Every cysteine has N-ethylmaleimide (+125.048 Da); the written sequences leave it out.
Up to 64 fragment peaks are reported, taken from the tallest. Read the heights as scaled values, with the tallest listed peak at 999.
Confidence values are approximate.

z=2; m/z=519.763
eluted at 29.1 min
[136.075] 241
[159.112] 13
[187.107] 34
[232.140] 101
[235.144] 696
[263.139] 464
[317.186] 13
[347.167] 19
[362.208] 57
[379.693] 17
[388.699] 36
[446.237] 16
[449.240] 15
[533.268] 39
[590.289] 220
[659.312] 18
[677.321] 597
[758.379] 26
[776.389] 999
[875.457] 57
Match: YVVSGSVDGR
Match confidence: almost certain
Could also be: none close
Mods: none; Intensity explained: 100%; Backbone bonds with an ion: 8 of 9; Neutral mass: 1037.511 Da; Stretches of unproven order: G9-R10
Assignments:
ion	m/z
y2 +GR	232.140
y3 +D	347.167
y4 +V	446.237
y5 +S	533.268
y6 +G	590.289
y7 +S	677.321
y8 +V	776.389
y8 2+	388.699
y9 +V	875.457
b2 +YV	263.139
b3 +V	362.208
b4 +S	449.240
y7-H2O	659.312
y8-H2O	758.379
y8-H2O 2+	379.693
a2	235.144
internal VS-CO	159.112
internal VS	187.107
imm Y	136.075

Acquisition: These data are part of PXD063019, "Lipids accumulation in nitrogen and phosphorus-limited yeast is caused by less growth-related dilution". Species in the dataset: Yarrowia lipolytica and Rhodotorula toruloides. The sample: strain: IFO0880; material: cells; method: label-free data-dependent acquisition, Orbitrap Fusion Lumos. The digestion used trypsin. Fragmentation was done with HCD.